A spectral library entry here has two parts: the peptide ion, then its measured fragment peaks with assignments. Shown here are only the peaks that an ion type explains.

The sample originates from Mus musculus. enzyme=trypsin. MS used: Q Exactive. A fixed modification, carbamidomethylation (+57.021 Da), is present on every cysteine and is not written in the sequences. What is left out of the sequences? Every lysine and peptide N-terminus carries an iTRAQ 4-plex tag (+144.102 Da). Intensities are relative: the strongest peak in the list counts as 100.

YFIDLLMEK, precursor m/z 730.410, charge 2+
104.05[2] (immonium M), 120.08[16] (immonium F)
136.08[14] (immonium Y), 145.11[58] (tag ion)
199.18[3] (int LL-CO), 201.12[5] (int ID-CO)
227.18[5] (int LL), 229.12[12] (int ID)
233.16[6] (int FI-CO), 261.16[4] (int FI)
280.18[19] (a1), 291.21[100] (y1)
308.17[55] (b1), 342.20[21] (int IDL)
358.22[3] (int LLM), 376.19[22] (int FID)
402.25[20] (y2-H2O), 420.26[57] (y2)
427.25[8] (a2), 455.24[43] (b2)
489.27[8] (int FIDL), 540.33[10] (a3)
551.30[78] (y3), 568.33[16] (b3)
664.38[49] (y4), 683.35[99] (b4)
759.45[2] (y5-H2O), 768.44[4] (a5)
777.47[49] (y5), 796.44[27] (b5)
874.48[3] (y6-H2O), 892.49[44] (y6)
909.52[9] (b6), 1005.58[23] (y7)
1134.62[2] (y8-H2O), 1152.65[21] (y8)
Estimated probability: 99%

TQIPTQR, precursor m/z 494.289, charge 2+
145.11[20] (tag ion), 158.09[11] (y1-NH3)
175.12[48] (y1), 218.16[30] (a1)
246.16[21] (b1), 286.15[15] (y2-NH3)
303.18[7] (y2), 309.16[9] (int PTQ-H2O)
327.17[9] (int PTQ), 346.22[6] (a2)
356.21[8] (b2-H2O), 374.22[63] (b2)
387.20[7] (y3-NH3), 404.23[5] (y3)
459.31[17] (a3), 483.27[8] (y4-H2O)
484.25[48] (y4-NH3), 485.29[5] (prec-H2O^2)
487.30[42] (b3), 501.28[100] (y4)
597.34[5] (y5-NH3), 614.36[27] (y5)
724.41[7] (y6-H2O), 725.40[10] (y6-NH3)
742.42[38] (y6)
Estimated probability: 99%

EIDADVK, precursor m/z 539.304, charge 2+
145.11[34] (tag ion), 229.12[2] (int ID)
246.16[23] (a1), 274.15[41] (b1)
291.21[92] (y1), 302.10[5] (int DAD)
359.24[3] (a2), 387.24[13] (b2)
390.28[100] (y2), 415.18[2] (int IDAD)
484.25[2] (b3-H2O), 502.26[33] (b3)
505.31[9] (y3), 530.30[5] (prec-H2O^2)
573.30[8] (b4), 576.35[25] (y4)
670.32[2] (b5-H2O), 688.33[38] (b5)
691.37[18] (y5), 787.39[4] (b6)
804.46[18] (y6)
Estimated probability: 99%